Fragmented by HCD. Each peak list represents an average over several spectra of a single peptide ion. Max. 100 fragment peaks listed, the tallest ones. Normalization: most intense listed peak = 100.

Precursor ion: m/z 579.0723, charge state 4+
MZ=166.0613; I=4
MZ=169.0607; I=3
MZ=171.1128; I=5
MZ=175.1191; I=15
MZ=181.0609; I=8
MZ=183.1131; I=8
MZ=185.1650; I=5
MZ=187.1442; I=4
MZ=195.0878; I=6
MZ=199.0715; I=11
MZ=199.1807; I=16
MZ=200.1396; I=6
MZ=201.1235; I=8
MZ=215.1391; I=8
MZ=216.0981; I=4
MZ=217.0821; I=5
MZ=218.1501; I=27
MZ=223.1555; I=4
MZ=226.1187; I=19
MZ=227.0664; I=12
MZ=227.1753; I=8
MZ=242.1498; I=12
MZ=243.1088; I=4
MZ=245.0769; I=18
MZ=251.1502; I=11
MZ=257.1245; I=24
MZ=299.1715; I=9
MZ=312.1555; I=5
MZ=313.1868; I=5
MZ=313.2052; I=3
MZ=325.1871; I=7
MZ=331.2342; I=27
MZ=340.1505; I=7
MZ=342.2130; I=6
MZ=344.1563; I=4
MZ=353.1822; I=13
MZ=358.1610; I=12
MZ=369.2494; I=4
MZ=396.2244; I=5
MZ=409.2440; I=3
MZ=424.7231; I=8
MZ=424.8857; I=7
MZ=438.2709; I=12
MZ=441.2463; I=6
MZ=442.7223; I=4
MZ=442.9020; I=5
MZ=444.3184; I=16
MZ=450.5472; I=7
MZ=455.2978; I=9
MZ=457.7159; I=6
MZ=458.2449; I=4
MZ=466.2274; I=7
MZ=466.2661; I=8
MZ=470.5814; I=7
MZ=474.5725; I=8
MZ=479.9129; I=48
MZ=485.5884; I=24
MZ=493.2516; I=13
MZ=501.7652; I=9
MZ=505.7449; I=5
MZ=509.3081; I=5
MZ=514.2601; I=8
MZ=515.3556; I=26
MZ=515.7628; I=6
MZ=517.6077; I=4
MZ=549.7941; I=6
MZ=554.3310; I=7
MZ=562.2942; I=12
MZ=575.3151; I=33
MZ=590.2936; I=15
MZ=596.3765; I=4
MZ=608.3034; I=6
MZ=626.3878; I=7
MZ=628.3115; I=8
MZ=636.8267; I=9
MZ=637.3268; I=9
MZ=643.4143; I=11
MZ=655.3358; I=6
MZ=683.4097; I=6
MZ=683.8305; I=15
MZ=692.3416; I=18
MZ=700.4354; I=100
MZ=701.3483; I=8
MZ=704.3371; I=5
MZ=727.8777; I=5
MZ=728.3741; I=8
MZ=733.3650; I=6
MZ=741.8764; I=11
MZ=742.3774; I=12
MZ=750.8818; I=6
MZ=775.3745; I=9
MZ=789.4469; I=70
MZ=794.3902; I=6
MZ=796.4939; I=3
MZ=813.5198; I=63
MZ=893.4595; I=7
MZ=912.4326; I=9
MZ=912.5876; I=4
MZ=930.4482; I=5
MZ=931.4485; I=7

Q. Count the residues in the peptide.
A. Peptide length = 22 residues.

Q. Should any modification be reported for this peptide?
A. No modifications to list.

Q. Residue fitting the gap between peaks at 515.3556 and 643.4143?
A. The distance between the peaks is 128.0587, which fits the residue mass of glutamine (Q), 128.0586.

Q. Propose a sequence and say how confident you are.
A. EDLLHGGAHKTNQVLGQALLAK - very strong, 99%

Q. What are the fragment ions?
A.
m/z 218.1501: y2
m/z 331.2342: y3
m/z 444.3184: y4
m/z 515.3556: y5
m/z 643.4143: y6
m/z 700.4354: y7
m/z 813.5198: y8
m/z 912.5876: y9
m/z 245.0769: b2
m/z 358.1610: b3
m/z 608.3034: b5
m/z 930.4482: b9
m/z 701.3483: b13(2+)
m/z 750.8818: b14(2+)
m/z 200.1396: y2-H2O
m/z 201.1235: y2-NH3
m/z 626.3878: y6-NH3
m/z 683.4097: y7-NH3
m/z 227.0664: b2-H2O
m/z 340.1505: b3-H2O
m/z 590.2936: b5-H2O
m/z 704.3371: b7-H2O
m/z 775.3745: b8-H2O
m/z 912.4326: b9-H2O
m/z 628.3115: b12-H2O(2+)
m/z 692.3416: b13-H2O(2+)
m/z 741.8764: b14-H2O(2+)
m/z 217.0821: a2
m/z 171.1128: int(LG)
m/z 195.0878: int(HG)
m/z 199.1807: int(LL-CO)
m/z 216.0981: int(TN)
m/z 223.1555: int(LH-CO)
m/z 227.1753: int(LL)
m/z 243.1088: int(NQ)
m/z 251.1502: int(LH)
m/z 257.1245: int(GQA)
m/z 299.1715: int(LGQ)
m/z 313.1868: int(QAL)
m/z 344.1563: int(TNQ)
m/z 369.2494: int(ALLA)
m/z 742.3774: b14-H2O(2+) 13C

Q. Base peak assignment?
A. The peak at m/z 700.4354 is y7: the last 7 residues (GQALLAK), charge 1+.